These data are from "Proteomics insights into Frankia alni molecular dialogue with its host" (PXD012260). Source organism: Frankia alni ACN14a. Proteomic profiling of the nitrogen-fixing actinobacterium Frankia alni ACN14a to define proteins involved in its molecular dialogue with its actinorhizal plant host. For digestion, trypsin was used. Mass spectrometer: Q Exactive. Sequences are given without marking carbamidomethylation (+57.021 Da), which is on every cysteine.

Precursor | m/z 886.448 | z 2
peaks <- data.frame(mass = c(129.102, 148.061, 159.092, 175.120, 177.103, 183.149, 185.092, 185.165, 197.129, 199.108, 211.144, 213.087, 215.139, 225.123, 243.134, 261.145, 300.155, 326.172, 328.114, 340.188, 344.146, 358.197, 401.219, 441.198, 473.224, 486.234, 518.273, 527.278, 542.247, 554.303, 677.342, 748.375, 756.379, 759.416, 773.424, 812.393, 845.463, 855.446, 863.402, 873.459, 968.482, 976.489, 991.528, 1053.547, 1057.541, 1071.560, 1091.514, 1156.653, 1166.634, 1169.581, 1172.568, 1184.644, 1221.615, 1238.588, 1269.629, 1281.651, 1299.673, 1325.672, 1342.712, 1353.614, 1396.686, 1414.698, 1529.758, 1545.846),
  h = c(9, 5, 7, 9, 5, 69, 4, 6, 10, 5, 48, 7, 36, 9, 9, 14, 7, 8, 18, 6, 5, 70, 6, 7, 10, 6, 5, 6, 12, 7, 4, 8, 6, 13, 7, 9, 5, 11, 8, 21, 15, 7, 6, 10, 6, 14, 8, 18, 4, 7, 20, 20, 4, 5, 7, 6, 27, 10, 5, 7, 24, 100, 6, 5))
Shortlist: {"EIGFGVRNPTIDDPIE": "very strong"}
Modifications: none; Species: Frankia alni; Measured neutral mass: 1770.881 Da
Labelled peaks: [(148.061, "y1"), (183.149, "internal PI-28"), (185.092, "internal DP-28"), (199.108, "internal PT"), (211.144, "internal PI"), (213.087, "internal DP"), (215.139, "a2"), (225.123, "b2-18"), (243.134, "b2"), (261.145, "y2"), (300.155, "b3"), (326.172, "internal DPI"), (328.114, "internal DDP"), (340.188, "y3-18"), (344.146, "internal IDD"), (358.197, "y3"), (441.198, "internal IDDP"), (473.224, "y4"), (486.234, "b5-18"), (527.278, "b10-18(2+)"), (542.247, "internal PTIDD"), (756.379, "b14(2+)"), (759.416, "b7"), (845.463, "a8"), (855.446, "b8-18"), (873.459, "b8"), (1053.547, "b10-18"), (1071.560, "b10"), (1156.653, "a11"), (1166.634, "b11-18"), (1169.581, "y10"), (1184.644, "b11"), (1281.651, "b12-18"), (1299.673, "b12"), (1325.672, "y12"), (1396.686, "b13-18"), (1414.698, "b13"), (1529.758, "y14")]